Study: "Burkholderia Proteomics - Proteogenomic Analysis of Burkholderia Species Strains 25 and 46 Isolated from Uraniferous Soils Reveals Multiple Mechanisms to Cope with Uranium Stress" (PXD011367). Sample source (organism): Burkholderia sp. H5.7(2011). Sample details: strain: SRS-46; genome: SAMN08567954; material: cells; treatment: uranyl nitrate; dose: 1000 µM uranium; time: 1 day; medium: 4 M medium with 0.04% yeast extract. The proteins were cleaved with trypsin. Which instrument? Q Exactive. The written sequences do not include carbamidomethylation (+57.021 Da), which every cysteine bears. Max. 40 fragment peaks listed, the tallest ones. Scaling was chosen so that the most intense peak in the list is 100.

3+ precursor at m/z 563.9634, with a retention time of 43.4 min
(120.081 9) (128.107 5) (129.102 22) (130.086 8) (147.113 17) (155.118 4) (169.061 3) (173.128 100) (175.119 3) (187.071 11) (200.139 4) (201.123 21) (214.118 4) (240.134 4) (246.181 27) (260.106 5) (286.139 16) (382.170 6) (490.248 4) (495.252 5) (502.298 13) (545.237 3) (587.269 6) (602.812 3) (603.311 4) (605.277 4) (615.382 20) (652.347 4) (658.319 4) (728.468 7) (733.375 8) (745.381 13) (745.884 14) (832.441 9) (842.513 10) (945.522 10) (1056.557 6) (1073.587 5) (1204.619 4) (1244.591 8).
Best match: TVADVMQLVKDEDVK (firm, 99%)
Modified residues: none
Calculated mass: 1688.8655 Da
Precursor error: +1.7 ppm
Intensity explained: 74%
Bond coverage: 11 of 14
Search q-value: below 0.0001
Observed mass: 1688.868 Da
Order taken from the database: T1-V2, A3-D4, E12-D13
Fragment annotation: a2 (173.128), y2 (246.181), y1-H2O (129.102), b2 (201.123), y1 (147.113), int VAD (286.139), y13^2+ 13C (745.884), y13^2+ (745.381), int AD (187.071), y8 (945.522), y7 (832.441), y1-NH3 (130.086), y6 (733.375), y5-H2O (587.269), y9-NH3 (1056.557), int MQ (260.106), y9 (1073.587), y10 (1204.619), y4 (490.248), y10^2+ 13C (603.311), y5 (605.277), y11^2+ (652.347), y10^2+ (602.812)